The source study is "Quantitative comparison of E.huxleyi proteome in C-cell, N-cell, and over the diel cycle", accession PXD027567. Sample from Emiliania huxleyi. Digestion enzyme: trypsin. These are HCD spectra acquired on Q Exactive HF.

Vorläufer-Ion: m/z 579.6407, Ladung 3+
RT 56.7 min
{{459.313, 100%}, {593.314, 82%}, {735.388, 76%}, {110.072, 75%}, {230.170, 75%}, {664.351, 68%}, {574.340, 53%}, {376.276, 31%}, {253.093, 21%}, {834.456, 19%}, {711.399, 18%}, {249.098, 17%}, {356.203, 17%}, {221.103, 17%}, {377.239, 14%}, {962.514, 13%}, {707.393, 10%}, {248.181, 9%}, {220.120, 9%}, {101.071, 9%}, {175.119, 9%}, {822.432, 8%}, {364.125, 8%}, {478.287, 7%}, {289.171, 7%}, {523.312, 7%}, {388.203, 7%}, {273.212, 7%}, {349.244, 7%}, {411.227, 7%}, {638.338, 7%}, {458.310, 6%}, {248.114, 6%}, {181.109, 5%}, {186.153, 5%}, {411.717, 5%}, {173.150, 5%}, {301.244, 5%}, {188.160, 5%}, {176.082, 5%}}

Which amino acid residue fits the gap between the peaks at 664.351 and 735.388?
Spacing 71.037 -> alanine (A), residue mass 71.037.

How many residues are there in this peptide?
Residue count: 11.

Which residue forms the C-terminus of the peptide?
Lysine, symbol K.

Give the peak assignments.
459.313 is y(2)-CH4SO | 593.314 is b(3) | 735.388 is b(5) | 110.072 is imm(H) | 230.170 is tag ion | 664.351 is b(4) | 574.340 is y(3)-CH4SO | 376.276 is y(1) | 253.093 is int(HD) | 834.456 is b(6) | 711.399 is y(4)-CH4SO | 356.203 is y(4)-CH4SO++ | 377.239 is b(1) | 962.514 is b(7) | 707.393 is a(5) | 101.071 is imm(Q) | 478.287 is b(2) | 523.312 is y(2) | 388.203 is y(4)++ | 349.244 is a(1) | 638.338 is y(3)

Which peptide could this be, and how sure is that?
(+229.16)-FTDAAVQHDM(+15.99)K(+229.16)
Certainty: 99%

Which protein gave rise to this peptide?
Heat shock protein 70 (EMIHUDRAFT_442092, R1F8P6), residues 98 to 108; it is shared, with other genes numbering 1.

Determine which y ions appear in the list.
y1, y2, y3 and y4.